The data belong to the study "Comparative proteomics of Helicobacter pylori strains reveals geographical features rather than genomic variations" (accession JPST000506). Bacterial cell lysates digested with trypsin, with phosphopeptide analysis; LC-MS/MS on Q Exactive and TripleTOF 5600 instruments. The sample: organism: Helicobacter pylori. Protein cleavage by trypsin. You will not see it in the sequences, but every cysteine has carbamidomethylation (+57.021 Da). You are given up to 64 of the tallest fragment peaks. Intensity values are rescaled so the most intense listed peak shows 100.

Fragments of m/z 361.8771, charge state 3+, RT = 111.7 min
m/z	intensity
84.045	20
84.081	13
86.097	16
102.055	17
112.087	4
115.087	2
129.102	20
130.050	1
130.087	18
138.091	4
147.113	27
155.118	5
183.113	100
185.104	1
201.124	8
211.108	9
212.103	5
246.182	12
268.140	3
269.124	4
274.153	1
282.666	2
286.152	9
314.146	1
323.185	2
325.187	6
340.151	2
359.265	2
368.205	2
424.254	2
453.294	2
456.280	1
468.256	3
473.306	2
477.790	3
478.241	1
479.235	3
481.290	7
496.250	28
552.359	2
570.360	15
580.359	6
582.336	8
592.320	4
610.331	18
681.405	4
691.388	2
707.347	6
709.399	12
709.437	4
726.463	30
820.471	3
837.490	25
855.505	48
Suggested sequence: EVERPNIVK 99%
Modified residues: none | Monoisotopic mass: 1082.6084 Da | From protein: Transcription elongation factor GreA (greA, P64275) | Organism: Helicobacter pylori | Order not shown by the fragments: none
Ion assignments: E-H2O immonium at 84.045, K-NH3 immonium at 84.081, L/I immonium at 86.097, a1 at 102.055, R-NH3 immonium at 112.087, y1-H2O at 129.102, y1-NH3 at 130.087, y1 at 147.113, a2 at 201.124, b2-H2O at 211.108, PN internal at 212.103, y2 at 246.182, ER-H2O internal at 268.140, ER internal at 286.152, PNI internal at 325.187, b3-H2O at 340.151, y3 at 359.265, RPN internal at 368.205, PNIV internal at 424.254, y4-NH3 at 456.280, y4 at 473.306, y8++ at 477.790, RPNI internal at 481.290, b4-H2O at 496.250, y5 at 570.360, b6-H2O at 707.347, y6-NH3 at 709.437, y6 at 726.463, y7-H2O at 837.490, y7 at 855.505